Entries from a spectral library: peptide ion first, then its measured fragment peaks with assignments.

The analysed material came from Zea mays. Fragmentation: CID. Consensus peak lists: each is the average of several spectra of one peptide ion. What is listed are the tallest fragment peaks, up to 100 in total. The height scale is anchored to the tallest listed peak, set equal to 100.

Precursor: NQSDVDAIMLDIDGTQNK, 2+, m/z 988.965
(843.374,100) <b8>
(890.410,99) <y8>
(1134.534,97) <y10>
(730.291,73) <b7>
(1003.492,72) <y9>
(662.302,65) <y6>
(775.383,63) <y7>
(544.228,60) <b5>
(980.448,59) <precursor-H2O²⁺ isotope>
(547.274,56) <y5>
(659.254,48) <b6>
(826.350,48) <b8-NH3>
(445.161,47) <b4>
(974.412,44) <b9>
(979.948,41) <precursor-H2O²⁺>
(1202.554,37)
(713.269,32) <b7-NH3>
(1247.613,30) <y11>
(243.105,26) <b2>
(1087.492,25) <b10>
(1433.682,24) <y13>
(825.360,22) <b8-H2O>
(516.233,22) <a5>
Certainty: 0.99

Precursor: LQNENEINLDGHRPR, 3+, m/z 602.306
(782.373,100) <y13²⁺>
(660.831,23) <y11²⁺>
(725.349,17) <y12²⁺>
(773.853,17) <y13-NH3²⁺>
(590.615,15)
(851.888,13)
(837.892,13) <y14-NH3²⁺>
(622.346,12) <y5>
(559.611,12)
(558.599,11)
(846.398,9) <y14²⁺>
(596.949,8) <precursor-NH3³⁺ isotope>
(784.389,7)
(482.745,7) <y8²⁺>
(596.625,6) <precursor-NH3³⁺>
(765.851,6)
(242.153,6)
(539.797,6)
(837.381,5)
(652.321,5) <y11-NH3²⁺>
(1186.547,5)
(787.855,5)
(597.291,5) <precursor-NH3³⁺ 2nd isotope>
(829.381,4)
(788.870,4)
(964.485,3) <y8>
(765.344,3)
(652.812,3) <y11-NH3²⁺ isotope>
(272.167,3) <y2>
(426.225,3)
(487.173,3) <internal-NENE>
(453.113,2)
(383.116,1)
Certainty: 0.99

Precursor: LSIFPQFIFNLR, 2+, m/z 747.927
(1034.565,100) <y8>
(517.785,39) <y8²⁺>
(809.457,29) <y6>
(591.317,23) <y9²⁺>
(1181.629,17) <y9>
(549.305,16) <y4>
(296.191,14) <b3-H2O>
(662.391,13) <y5>
(937.520,11) <y7>
(433.272,10) <a4>
(461.274,9) <b4>
(314.201,8) <b3>
(434.281,5) <a4 isotope>
(1294.714,4) <y10>
(460.258,3)
(1017.539,3) <y8-NH3>
(330.173,3)
(233.166,3)
(520.252,2) <internal-FPQF>
(509.277,2) <y8-NH3²⁺>
(469.265,2) <y7²⁺>
(402.238,2) <y3>
(510.267,2)
(739.411,2) <precursor-NH3²⁺>
(833.444,2) <b7>
(398.234,2)
(686.375,2) <b6>
(949.495,1)
(530.328,1)
(1014.475,1)
Certainty: 0.99

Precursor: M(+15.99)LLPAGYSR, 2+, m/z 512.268
(650.314,100) <y6>
(836.422,26)
(763.401,16) <y7>
(652.336,14)
(750.382,13)
(374.199,12) <b3>
(876.469,12) <y8>
(464.747,10)
(764.379,10)
(650.280,10)
(633.283,10) <y6-NH3>
(873.425,9)
(610.309,9)
(226.120,8) <internal-PAG>
(282.177,8) <internal-LPA>
(203.115,8)
(615.260,8)
(566.276,8)
(838.435,8)
(234.139,8)
(872.353,7)
(620.264,7)
(282.214,7)
(497.166,7)
(263.116,7)
(886.480,7)
(288.125,6)
(784.358,6)
(722.357,6)
(738.357,6)
(553.260,6) <y5>
(746.368,6) <y7-NH3>
(601.334,6)
(723.401,6)
(689.305,6)
(406.144,6)
(863.415,6)
(641.307,6)
(879.436,6)
(397.146,5)
(697.352,5)
(653.280,5)
(666.427,5)
(594.302,5)
(532.252,5)
(877.406,5)
(659.302,5)
(929.502,5)
(875.412,5)
(376.158,5)
(838.390,5)
(951.453,5)
(519.265,5)
(361.182,5)
(547.294,5)
(612.329,5)
(834.415,5)
(928.487,5)
(357.125,5)
(864.407,5)
(384.245,4)
(505.155,4)
(827.403,4)
(672.301,4)
(675.323,4)
(831.438,4) <b8-H2O>
(830.401,4)
(700.338,4)
(860.418,4)
(424.193,4)
(326.141,4)
(503.164,4)
(770.361,4)
(840.364,4)
(1077.530,4)
(707.366,4)
(926.431,4)
(684.819,4)
(650.348,3)
(529.275,3)
(873.387,3)
(450.258,3)
(765.403,3)
(475.217,3)
(819.435,3)
(356.204,2) <b3-H2O>
(261.123,2) <b2>
(383.167,2)
(482.234,2) <y4>
(604.309,2)
(652.269,2)
(654.317,1)
(822.419,1)
(779.500,1)
(762.386,1) <b7>
(780.382,1)
Certainty: 0.99